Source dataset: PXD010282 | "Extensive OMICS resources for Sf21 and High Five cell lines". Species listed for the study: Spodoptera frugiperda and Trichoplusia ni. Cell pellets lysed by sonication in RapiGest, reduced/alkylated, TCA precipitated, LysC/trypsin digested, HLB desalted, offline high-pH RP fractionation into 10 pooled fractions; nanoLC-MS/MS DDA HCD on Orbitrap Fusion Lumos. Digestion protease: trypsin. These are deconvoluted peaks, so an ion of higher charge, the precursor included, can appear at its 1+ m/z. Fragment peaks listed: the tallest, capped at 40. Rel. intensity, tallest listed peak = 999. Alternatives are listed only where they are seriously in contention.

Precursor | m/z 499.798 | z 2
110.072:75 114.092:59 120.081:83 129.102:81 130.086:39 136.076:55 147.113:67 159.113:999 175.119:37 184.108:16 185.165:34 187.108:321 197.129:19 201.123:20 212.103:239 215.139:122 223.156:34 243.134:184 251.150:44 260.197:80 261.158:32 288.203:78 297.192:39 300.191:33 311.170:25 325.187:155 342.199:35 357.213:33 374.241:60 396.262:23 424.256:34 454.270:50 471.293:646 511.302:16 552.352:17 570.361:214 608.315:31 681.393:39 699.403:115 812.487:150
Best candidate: SVLEVPNIK
Confidence in the match: confident
PTMs: none
Molecular formula: C45H79N11O14
Calculated monoisotopic mass: 997.5808 Da
From protein: Oligosaccharyltransferase complex subunit (LOC118273585, A0A2H1WNE9)
Position in protein: 10-18
Species: Spodoptera frugiperda
Cleavage: one end was not made by the enzyme
Order not shown by the fragments: S1-V2
Matched peaks:
110.072 75 ?
114.092 59 ?
120.081 83 ?
129.102 81 y1-H2O
130.086 39 y1-NH3
136.076 55 ?
147.113 67 y1
159.113 999 a2
175.119 37 ?
184.108 16 int. PN-CO
185.165 34 ?
187.108 321 b2
197.129 19 int. VP
201.123 20 ?
212.103 239 int. PN
215.139 122 int. LE-CO
223.156 34 ?
243.134 184 int. LE
251.150 44 ?
260.197 80 y2
261.158 32 ?
288.203 78 ?
297.192 39 ?
300.191 33 b3
311.170 25 int. VPN
325.187 155 int. PNI
342.199 35 ?
357.213 33 y3-NH3
374.241 60 y3
396.262 23 ?
424.256 34 int. VPNI
454.270 50 y4-NH3
471.293 646 y4
511.302 16 ?
552.352 17 ?
570.361 214 y5
608.315 31 ?
681.393 39 y6-H2O
699.403 115 y6
812.487 150 y7